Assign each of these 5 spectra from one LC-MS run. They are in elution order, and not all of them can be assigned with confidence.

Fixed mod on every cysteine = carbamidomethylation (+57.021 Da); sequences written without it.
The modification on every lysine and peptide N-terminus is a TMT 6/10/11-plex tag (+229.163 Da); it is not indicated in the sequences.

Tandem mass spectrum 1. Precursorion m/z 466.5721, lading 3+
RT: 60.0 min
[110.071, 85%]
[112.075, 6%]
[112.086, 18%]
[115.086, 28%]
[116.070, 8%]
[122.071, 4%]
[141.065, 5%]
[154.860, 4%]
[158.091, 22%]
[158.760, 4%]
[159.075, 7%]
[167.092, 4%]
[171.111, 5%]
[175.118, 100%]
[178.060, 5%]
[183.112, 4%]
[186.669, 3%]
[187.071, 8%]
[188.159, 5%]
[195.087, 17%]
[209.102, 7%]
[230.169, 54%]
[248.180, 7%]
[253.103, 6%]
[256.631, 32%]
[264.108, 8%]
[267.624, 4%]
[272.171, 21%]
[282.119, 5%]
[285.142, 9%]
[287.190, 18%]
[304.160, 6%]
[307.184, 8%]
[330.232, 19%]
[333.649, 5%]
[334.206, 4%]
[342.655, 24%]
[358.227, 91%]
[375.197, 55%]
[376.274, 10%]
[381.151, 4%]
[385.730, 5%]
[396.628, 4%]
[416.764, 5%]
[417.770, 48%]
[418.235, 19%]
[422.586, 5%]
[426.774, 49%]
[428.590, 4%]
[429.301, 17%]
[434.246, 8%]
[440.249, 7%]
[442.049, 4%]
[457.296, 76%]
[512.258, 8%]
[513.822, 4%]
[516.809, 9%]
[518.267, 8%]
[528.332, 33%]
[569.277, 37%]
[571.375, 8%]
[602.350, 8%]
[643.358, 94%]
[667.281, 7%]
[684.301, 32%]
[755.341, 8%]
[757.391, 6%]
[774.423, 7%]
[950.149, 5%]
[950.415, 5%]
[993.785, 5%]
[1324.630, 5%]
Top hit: GAVADAN(deam)GHAER (90%)
Mass error: +3.3 ppm
Cleavages seen: 11 of 11
Identified fragments:
* 110.07 = imm. H
* 112.09 = imm. R-NH3
* 158.09 = y1-NH3
* 159.08 = int(AD-CO)
* 167.09 = int(GH-CO)
* 171.11 = int(AV)
* 175.12 = y1
* 187.07 = int(AD)
* 195.09 = int(GH)
* 209.10 = int(HA)
* 230.17 = cleaved tag
* 256.63 = y4++
* 285.14 = y5++
* 287.19 = b1
* 304.16 = y2
* 330.23 = a2
* 333.65 = y6-H2O++
* 342.66 = y6++
* 358.23 = b2
* 375.20 = y3
* 381.15 = int(AN(deam)GH)
* 429.30 = a3
* 457.30 = b3
* 512.26 = y4
* 528.33 = b4
* 569.28 = y5
* 643.36 = b5
* 667.28 = y6-NH3
* 684.30 = y6
* 755.34 = y7

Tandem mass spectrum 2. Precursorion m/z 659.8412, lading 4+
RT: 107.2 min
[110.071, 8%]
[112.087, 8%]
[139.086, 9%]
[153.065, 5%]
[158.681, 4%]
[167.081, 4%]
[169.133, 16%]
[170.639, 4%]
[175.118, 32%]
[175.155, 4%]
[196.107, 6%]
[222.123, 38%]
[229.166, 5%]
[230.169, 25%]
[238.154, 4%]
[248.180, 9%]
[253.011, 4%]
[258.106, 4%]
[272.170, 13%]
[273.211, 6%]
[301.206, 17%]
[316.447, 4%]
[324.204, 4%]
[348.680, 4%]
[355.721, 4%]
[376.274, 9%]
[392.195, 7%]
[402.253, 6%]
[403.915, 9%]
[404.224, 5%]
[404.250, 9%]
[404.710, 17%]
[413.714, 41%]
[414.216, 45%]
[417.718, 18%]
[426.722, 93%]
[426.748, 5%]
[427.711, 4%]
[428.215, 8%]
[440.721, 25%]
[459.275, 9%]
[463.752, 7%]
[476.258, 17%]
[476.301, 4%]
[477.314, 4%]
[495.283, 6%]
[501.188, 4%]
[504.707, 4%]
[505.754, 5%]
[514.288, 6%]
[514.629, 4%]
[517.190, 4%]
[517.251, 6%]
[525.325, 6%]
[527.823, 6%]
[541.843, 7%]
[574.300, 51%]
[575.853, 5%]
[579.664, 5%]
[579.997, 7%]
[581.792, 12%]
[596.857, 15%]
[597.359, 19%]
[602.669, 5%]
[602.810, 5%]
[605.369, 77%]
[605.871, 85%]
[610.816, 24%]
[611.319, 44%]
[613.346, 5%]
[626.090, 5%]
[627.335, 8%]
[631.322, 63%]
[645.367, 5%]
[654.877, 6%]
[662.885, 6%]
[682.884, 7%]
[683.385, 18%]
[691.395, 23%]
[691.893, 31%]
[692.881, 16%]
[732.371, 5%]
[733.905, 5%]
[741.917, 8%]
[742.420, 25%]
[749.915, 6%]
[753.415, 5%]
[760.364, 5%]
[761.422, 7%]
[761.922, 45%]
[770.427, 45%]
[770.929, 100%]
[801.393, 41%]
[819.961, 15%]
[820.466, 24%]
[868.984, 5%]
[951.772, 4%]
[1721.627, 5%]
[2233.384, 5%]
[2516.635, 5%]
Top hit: ATGDGTS(ph)PVGTGDGAGAAKPRPR at M+2 (98%)
Cleavages seen: 16 of 22
Identified fragments:
* 112.09 = imm. R-NH3
* 175.12 = y1
* 230.17 = cleaved tag
* 272.17 = y2
* 273.21 = a1
* 301.21 = b1
* 402.25 = b2
* 403.92 = y10+++
* 404.25 = y10+++ M+1
* 459.28 = b3
* 477.31 = y6++
* 525.33 = y4
* 574.30 = b4
* 596.86 = y10-NH3++
* 597.36 = y10-NH3++ M+1
* 605.37 = y10++
* 605.87 = y10++ M+1
* 631.32 = b5
* 662.89 = y11++
* 682.88 = y12-NH3++
* 683.39 = y12-NH3++ M+1
* 691.40 = y12++
* 691.89 = y12++ M+1
* 732.37 = b6
* 741.92 = y13++
* 742.42 = y13++ M+1
* 761.42 = y14-H2O++
* 761.92 = y14-NH3++
* 770.43 = y14++
* 770.93 = y14++ M+1
* 801.39 = b7-H3PO4
* 819.96 = y15++
* 820.47 = y15++ M+1

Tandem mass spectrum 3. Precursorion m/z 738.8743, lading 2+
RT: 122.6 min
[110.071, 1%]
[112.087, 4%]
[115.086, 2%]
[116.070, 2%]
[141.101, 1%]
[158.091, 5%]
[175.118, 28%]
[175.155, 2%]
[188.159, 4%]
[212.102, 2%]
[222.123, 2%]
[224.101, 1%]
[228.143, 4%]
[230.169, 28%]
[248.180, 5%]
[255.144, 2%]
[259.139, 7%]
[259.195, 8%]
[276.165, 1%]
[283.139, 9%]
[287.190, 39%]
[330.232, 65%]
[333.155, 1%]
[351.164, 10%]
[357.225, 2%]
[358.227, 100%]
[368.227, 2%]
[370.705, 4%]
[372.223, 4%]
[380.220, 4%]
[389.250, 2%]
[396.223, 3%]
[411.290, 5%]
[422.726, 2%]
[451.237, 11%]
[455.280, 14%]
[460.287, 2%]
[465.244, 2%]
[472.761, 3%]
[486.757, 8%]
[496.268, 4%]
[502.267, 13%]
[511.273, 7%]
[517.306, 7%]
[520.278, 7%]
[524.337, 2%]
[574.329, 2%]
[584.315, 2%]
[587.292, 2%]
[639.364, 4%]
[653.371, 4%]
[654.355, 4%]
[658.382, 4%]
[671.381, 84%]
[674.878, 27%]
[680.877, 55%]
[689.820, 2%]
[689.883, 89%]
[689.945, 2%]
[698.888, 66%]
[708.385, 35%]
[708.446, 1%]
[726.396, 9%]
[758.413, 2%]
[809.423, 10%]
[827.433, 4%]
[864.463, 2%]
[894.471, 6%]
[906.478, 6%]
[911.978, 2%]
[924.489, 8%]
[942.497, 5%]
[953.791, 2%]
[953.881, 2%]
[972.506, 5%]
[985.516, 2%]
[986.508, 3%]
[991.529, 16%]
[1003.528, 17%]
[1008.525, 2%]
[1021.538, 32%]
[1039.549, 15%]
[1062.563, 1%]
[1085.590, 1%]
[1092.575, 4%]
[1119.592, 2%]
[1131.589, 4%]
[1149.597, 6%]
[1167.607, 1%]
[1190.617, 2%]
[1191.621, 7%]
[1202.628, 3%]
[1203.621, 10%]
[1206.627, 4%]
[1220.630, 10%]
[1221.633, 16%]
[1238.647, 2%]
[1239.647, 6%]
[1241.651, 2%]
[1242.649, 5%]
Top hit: GAPPSS(ph)PGGALTR (95%)
Mass error: +0.3 ppm
Cleavages seen: 11 of 12
Peptide ends: one end was not made by the enzyme
Identified fragments:
* 112.09 = imm. R-NH3
* 158.09 = y1-NH3
* 175.12 = y1
* 212.10 = int(PGG)
* 230.17 = cleaved tag
* 259.14 = y2-NH3
* 259.20 = a1
* 276.17 = y2
* 283.14 = int(PGGA)
* 287.19 = b1
* 330.23 = a2
* 358.23 = b2
* 370.71 = y8-H3PO4++
* 372.22 = y3-NH3
* 389.25 = y3
* 396.22 = int(PGGAL)
* 455.28 = b3
* 460.29 = y4
* 511.27 = y11-H3PO4++
* 517.31 = y5
* 574.33 = y6
* 639.36 = b5
* 653.37 = y7-H2O
* 654.36 = y7-NH3
* 671.38 = y7
* 689.88 = prec-H3PO4++
* 708.39 = b6-H3PO4
* 827.43 = y9-H3PO4
* 924.49 = y10-H3PO4
* 1021.54 = y11-H3PO4
* 1092.58 = y12-H3PO4

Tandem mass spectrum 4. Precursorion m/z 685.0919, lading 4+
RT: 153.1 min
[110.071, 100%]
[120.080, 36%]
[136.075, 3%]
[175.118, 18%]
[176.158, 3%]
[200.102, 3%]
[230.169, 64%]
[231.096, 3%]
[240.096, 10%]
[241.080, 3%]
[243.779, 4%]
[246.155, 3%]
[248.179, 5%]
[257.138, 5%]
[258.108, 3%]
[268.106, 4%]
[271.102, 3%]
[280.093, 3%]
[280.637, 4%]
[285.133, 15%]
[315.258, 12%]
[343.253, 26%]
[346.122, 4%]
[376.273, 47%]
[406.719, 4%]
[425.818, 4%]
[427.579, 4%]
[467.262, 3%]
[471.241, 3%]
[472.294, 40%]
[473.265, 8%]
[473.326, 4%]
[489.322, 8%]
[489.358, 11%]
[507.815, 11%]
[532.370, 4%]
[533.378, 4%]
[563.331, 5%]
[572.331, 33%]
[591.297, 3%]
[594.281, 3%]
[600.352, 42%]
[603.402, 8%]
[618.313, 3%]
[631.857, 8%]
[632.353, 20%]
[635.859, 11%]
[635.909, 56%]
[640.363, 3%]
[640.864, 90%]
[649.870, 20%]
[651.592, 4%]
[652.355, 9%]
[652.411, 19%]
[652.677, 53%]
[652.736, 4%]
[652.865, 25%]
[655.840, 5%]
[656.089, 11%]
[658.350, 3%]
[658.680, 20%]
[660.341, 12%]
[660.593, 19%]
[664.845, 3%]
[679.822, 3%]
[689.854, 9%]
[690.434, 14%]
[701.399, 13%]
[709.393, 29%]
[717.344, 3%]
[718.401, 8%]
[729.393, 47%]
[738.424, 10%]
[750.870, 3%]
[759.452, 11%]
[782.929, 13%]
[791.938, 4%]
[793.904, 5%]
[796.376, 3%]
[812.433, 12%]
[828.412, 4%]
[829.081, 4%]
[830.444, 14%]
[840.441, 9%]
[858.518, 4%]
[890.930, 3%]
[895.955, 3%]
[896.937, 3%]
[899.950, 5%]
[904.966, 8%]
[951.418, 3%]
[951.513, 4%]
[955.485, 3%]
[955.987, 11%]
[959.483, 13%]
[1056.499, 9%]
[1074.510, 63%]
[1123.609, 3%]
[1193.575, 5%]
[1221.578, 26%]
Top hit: LEQETEDFHHERVS(ph)SNLK at M+1 (95%)
Cleavages seen: 14 of 17
Identified fragments:
* 110.07 = imm. H
* 120.08 = imm. F
* 230.17 = cleaved tag
* 231.10 = int(ET)
* 240.10 = int(EQ-H2O)
* 257.14 = int(FH-CO)
* 258.11 = int(EQ)
* 285.13 = int(FH)
* 315.26 = a1
* 343.25 = b1
* 346.12 = int(TED)
* 376.27 = y1
* 472.29 = b2
* 489.36 = y2
* 507.82 = y7-H3PO4++
* 572.33 = y8-H3PO4++
* 594.28 = b12+++
* 600.35 = b3
* 603.40 = y3
* 640.86 = y9-H3PO4++
* 660.34 = prec-H3PO4++++
* 660.59 = prec-H3PO4++++ M+1
* 679.82 = b9++
* 689.85 = y9++
* 690.43 = y4
* 701.40 = a4
* 709.39 = y10-H3PO4++
* 729.39 = b4
* 759.45 = y5-H3PO4
* 782.93 = y11-H3PO4++
* 812.43 = b5-H2O
* 830.44 = b5
* 840.44 = y12-H3PO4++
* 858.52 = y6-H3PO4
* 890.93 = b12++
* 904.97 = y13-H3PO4++
* 955.49 = y14-H3PO4++
* 955.99 = y14-H3PO4++ M+1
* 959.48 = b6
* 1056.50 = b7-H2O
* 1074.51 = b7
* 1221.58 = b8

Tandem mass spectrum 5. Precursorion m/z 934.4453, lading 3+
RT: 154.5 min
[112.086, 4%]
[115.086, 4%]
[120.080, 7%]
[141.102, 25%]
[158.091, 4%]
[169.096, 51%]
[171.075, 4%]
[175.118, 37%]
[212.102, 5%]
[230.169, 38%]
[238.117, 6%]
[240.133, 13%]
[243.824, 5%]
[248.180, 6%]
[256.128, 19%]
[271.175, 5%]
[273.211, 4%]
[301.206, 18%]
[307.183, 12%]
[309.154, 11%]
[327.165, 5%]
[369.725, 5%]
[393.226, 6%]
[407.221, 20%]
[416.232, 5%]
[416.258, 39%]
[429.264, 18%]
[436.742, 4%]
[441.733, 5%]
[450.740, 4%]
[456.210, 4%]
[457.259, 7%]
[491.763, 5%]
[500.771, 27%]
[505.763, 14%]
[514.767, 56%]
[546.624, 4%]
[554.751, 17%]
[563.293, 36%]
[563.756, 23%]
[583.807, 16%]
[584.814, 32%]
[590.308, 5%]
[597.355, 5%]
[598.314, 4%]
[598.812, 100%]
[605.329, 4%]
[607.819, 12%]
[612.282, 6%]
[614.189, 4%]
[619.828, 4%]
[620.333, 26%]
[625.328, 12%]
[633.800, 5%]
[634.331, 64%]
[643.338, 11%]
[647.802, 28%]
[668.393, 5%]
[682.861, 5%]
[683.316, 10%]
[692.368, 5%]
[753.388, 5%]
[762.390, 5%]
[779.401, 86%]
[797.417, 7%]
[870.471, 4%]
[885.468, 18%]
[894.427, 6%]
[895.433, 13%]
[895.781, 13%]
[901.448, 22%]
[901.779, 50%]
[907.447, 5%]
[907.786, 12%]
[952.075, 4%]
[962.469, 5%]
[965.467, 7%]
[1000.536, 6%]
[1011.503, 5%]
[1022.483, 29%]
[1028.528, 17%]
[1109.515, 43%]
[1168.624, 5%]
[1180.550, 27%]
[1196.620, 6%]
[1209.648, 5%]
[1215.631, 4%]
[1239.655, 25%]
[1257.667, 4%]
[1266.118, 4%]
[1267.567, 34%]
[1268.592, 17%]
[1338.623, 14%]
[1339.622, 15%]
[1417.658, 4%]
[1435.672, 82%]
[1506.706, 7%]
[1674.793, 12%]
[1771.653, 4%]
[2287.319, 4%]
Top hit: ASS(ph)RAESQPAAPASASGADSFEGAIR at M+1 (65%); AS(ph)SRAESQPAAPASASGADSFEGAIR at M+1 (35%)
The doubt is over which residue is modified.
Identified fragments for the leading candidate:
* 112.09 = imm. R-NH3
* 120.08 = imm. F
* 141.10 = int(PA-CO)
* 158.09 = y1-NH3
* 169.10 = int(PA)
* 175.12 = y1
* 230.17 = cleaved tag
* 238.12 = int(PAS-H2O)
* 240.13 = int(PAA)
* 256.13 = int(PAS)
* 271.18 = y2-NH3
* 273.21 = a1
* 301.21 = b1
* 307.18 = b4-H3PO4++
* 327.17 = int(APAS)
* 407.22 = b6-H3PO4++
* 416.26 = y4
* 450.74 = b7-H3PO4++
* 456.21 = b6++
* 457.26 = b3-H3PO4
* 514.77 = b8-H3PO4++
* 554.75 = b8-H2O++
* 563.29 = b9-H3PO4++
* 563.76 = b8++
* 598.81 = b10-H3PO4++
* 612.28 = b9++
* 634.33 = b11-H3PO4++
* 647.80 = b10++
* 682.86 = b12-H3PO4++
* 683.32 = b11++
* 692.37 = y6
* 779.40 = y7
* 797.42 = b15-H3PO4++
* 894.43 = y8
* 895.43 = y8 M+1
* 901.45 = prec-H3PO4+++
* 901.78 = prec-H3PO4+++ M+1
* 962.47 = b19-H3PO4++
* 965.47 = y9
* 1022.48 = y10
* 1028.53 = b8-H3PO4
* 1109.52 = y11
* 1180.55 = y12
* 1196.62 = b10-H3PO4
* 1338.62 = y14
* 1339.62 = y14 M+1
* 1417.66 = y15-H2O
* 1435.67 = y15
* 1506.71 = y16
* 1674.79 = y18

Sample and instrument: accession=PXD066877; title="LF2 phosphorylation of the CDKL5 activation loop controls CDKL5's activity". Sample origin: Chlamydomonas reinhardtii. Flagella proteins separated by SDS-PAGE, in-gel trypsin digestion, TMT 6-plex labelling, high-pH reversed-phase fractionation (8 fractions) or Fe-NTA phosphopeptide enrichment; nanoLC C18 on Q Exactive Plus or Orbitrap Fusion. The sample: method: TMT 6-plex, Q Exactive Plus. Cleavage enzyme: trypsin. Fragmentation used: HCD.